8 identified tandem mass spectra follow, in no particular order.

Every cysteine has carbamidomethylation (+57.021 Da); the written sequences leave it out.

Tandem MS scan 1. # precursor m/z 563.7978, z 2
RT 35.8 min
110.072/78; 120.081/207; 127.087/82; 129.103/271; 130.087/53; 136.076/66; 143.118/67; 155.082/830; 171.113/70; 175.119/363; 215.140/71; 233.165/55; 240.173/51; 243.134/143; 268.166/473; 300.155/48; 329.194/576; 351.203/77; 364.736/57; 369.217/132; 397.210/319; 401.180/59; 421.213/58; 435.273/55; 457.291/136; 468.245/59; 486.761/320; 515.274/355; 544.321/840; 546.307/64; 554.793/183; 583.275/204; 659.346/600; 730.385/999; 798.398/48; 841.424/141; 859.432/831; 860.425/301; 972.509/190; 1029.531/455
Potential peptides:
- PGLEADSKPGR - secure
Modifications: none
Bonds covered: 9 of 10
Observed mass: 1125.581 Da
Assignments: a2 127.087; internal-GL-CO 143.118; b2 155.082; internal-GL 171.113; y1 175.119; internal-LE-CO 215.140; a3 240.173; internal-LE 243.134; b3 268.166; internal-GLE 300.155; y3 329.194; a4 369.217; b4 397.210; y8-H2O 2+ 421.213; y4 457.291; b5 468.245; y9 2+ 486.761; y10 2+ 515.274; y5 544.321; prec-H2O 2+ 554.793; b6 583.275; y6 659.346; y7 730.385; b8 798.398; y8-H2O 841.424; y8 859.432; y9 972.509; y10 1029.531

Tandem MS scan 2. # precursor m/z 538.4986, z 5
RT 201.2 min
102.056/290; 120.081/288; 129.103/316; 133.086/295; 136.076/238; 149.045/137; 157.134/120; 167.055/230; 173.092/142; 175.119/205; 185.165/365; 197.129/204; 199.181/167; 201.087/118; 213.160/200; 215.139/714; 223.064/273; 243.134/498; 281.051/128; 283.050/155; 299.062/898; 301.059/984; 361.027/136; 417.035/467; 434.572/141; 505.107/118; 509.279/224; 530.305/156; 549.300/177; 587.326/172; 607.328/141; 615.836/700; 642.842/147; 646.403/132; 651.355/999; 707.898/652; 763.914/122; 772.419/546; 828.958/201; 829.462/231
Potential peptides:
- VLEYLTAEILELAGNAARDNKKTR - probable
Modifications: none
Bonds covered: 10 of 23
Observed mass: 2687.457 Da
Assignments: imm. E 102.056; imm. Y 136.076; internal-TA 173.092; y1 175.119; a2 185.165; internal-LT-H2O 197.129; internal-AE 201.087; b2 213.160; internal-LT 215.139; internal-LE 243.134; y12 3+ 434.572; y9 2+ 530.305; y10 2+ 587.326; y11-NH3 2+ 607.328; y11 2+ 615.836; y12-NH3 2+ 642.842; y5 646.403; y12 2+ 651.355; y13 2+ 707.898; y14 2+ 772.419; y15 2+ 828.958; y15 2+ iso1 829.462

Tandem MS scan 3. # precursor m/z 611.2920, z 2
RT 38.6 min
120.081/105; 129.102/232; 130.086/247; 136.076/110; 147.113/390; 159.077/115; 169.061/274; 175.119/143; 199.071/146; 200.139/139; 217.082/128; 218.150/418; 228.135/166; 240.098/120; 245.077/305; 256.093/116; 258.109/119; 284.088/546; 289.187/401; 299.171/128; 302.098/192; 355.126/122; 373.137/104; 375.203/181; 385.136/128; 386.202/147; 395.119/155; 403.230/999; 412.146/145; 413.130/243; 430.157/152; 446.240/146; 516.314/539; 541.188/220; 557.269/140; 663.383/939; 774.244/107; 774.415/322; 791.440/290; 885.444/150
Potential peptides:
- EGN(deam)EQFINAAK - secure
Modifications: deamidation on N3
Bonds covered: 8 of 10
Observed mass: 1220.569 Da
Assignments: imm. F 120.081; y1-H2O 129.102; y1-NH3 130.086; y1 147.113; a2 159.077; b2-H2O 169.061; y2-H2O 200.139; internal-N(deam)E-CO 217.082; y2 218.150; internal-IN 228.135; internal-EQ-H2O 240.098; internal-N(deam)E 245.077; internal-EQ 258.109; b3-H2O 284.088; y3 289.187; internal-INA 299.171; b3 302.098; internal-N(deam)EQ-H2O 355.126; internal-N(deam)EQ 373.137; internal-FIN 375.203; y4-NH3 386.202; y4 403.230; b4-H2O 413.130; internal-GN(deam)EQ 430.157; internal-FINA 446.240; y5 516.314; b5-H2O 541.188; y6 663.383; y7-NH3 774.415; y7 791.440

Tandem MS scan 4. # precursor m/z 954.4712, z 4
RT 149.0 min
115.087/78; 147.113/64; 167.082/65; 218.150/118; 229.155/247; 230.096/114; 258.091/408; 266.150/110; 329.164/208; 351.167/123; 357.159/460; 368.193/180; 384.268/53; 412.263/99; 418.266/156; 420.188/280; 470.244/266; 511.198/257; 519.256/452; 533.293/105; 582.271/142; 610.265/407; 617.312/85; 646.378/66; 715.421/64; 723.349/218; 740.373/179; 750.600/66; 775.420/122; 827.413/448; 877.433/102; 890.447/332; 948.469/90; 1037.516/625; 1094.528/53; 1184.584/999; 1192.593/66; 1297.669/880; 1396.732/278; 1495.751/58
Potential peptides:
- (ac)-FGESEANVREIFDKARQAAPCVLFFDELDSIAK - probable
Modifications: acetylation on the N-terminus
Bonds covered: 12 of 32
Observed mass: 3813.856 Da
Assignments: y1 147.113; y2 218.150; internal-PC-CO 230.096; internal-PC 258.091; internal-PCV 357.159; internal-QAAP 368.193; y4 418.266; internal-PCVL 470.244; y9 2+ 519.256; y5 533.293; internal-PCVLF 617.312; y6 646.378; y7 775.420; y14 2+ 827.413; y8 890.447; y9 1037.516; y10 1184.584; y11 1297.669; y12 1396.732

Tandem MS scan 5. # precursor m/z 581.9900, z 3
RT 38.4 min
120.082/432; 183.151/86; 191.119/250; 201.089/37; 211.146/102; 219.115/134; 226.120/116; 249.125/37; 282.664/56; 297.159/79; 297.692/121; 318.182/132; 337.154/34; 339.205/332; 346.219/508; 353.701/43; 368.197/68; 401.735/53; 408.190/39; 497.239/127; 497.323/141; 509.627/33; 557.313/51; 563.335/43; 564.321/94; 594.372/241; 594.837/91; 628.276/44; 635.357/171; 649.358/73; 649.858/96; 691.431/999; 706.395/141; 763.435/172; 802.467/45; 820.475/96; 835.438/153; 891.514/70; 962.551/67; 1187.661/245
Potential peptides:
- FAPLQPQAAEPPPRPK - probable
Modifications: none
Bonds covered: 8 of 15
Observed mass: 1742.948 Da
Assignments: imm. F 120.082; internal-PL-CO 183.151; a2 191.119; internal-AE 201.089; internal-PL 211.146; b2 219.115; internal-QP 226.120; internal-PQA 297.159; y5 2+ 297.692; internal-PLQ 339.205; y6 2+ 346.219; internal-PQAA 368.197; y7-H2O 2+ 401.735; internal-PQAAE 497.239; y4 497.323; b5 557.313; internal-PLQPQ 564.321; y5 594.372; internal-PLQPQA 635.357; y12-H2O 2+ 649.358; y12-NH3 2+ 649.858; y6 691.431; y13-NH3 2+ 706.395; y14 2+ 763.435; y7-H2O 802.467; y7 820.475; y8 891.514; y9 962.551; y11 1187.661

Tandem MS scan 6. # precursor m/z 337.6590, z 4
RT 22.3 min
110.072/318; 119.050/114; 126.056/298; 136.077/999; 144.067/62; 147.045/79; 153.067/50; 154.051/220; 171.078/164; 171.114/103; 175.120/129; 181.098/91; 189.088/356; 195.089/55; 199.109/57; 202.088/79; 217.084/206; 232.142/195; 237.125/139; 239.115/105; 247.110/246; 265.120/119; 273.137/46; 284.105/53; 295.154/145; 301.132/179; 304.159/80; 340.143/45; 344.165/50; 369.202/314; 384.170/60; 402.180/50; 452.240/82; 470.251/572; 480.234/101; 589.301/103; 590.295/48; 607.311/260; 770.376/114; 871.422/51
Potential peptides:
- SEYPTYHTHGR - secure
Modifications: none
Bonds covered: 8 of 10
Observed mass: 1346.607 Da
Assignments: imm. H 110.072; imm. Y 136.077; internal-PT-CO 171.114; y1 175.120; internal-PT-H2O 181.098; a2 189.088; internal-HG 195.089; internal-PT 199.109; b2 217.084; y2 232.142; internal-TY-CO 237.125; internal-HT 239.115; internal-TY-H2O 247.110; internal-TY 265.120; internal-YH-CO 273.137; y5-H2O 2+ 295.154; internal-YH 301.132; y5 2+ 304.159; y3 369.202; internal-TYH-H2O 384.170; internal-TYH 402.180; y4-H2O 452.240; y4 470.251; y5-H2O 589.301; y5 607.311; y6 770.376; y7 871.422

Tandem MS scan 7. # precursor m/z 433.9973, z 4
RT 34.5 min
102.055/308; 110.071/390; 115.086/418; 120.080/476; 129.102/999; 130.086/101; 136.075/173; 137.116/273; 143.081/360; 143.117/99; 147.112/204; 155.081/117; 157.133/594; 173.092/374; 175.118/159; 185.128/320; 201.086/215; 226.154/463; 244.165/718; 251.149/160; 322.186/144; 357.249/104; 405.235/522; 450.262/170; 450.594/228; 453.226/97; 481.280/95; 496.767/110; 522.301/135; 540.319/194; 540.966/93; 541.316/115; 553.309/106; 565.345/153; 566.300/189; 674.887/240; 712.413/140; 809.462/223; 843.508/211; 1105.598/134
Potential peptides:
- LAAEPKAKDPFAHLPK - secure
Modifications: none
Bonds covered: 8 of 15
Observed mass: 1731.960 Da
Assignments: imm. E 102.055; imm. H 110.071; internal-AA-CO 115.086; imm. F 120.080; y1-H2O 129.102; y1-NH3 130.086; internal-AA 143.081; y1 147.112; a2 157.133; internal-AE-CO 173.092; b2 185.128; internal-AE 201.086; y2-H2O 226.154; y2 244.165; internal-HL 251.149; internal-AHL 322.186; y3 357.249; y7 2+ 405.235; y12 3+ 450.262; y12 3+ iso1 450.594; internal-PFAH 453.226; y10-H2O 2+ 553.309; y5 565.345; y12 2+ 674.887; y6 712.413; y7 809.462

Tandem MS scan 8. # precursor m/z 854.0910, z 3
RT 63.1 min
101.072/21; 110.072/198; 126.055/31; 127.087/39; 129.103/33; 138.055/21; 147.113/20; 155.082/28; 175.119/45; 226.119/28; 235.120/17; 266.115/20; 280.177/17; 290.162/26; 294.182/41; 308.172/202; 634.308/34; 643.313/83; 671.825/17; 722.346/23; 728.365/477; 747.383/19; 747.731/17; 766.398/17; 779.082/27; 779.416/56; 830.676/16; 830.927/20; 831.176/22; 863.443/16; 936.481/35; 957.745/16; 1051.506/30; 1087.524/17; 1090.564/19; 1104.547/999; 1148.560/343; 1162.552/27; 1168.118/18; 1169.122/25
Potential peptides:
- NTFHQYSVKLGHPDTLNQGEFK - probable
Modifications: none
Bonds covered: 9 of 21
Observed mass: 2559.251 Da
Assignments: imm. Q 101.072; imm. H 110.072; y1-H2O 129.103; y1 147.113; internal-HP 235.120; y2 294.182; internal-LGH 308.172; y11-H2O 2+ 634.308; y11 2+ 643.313; y12 2+ 671.825; y6 722.346; y13 2+ 728.365; y8 936.481; y9 1051.506; b9-H2O 1087.524; y10 1148.560

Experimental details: Sample source (organism): Homo sapiens. Fragmentation used: HCD.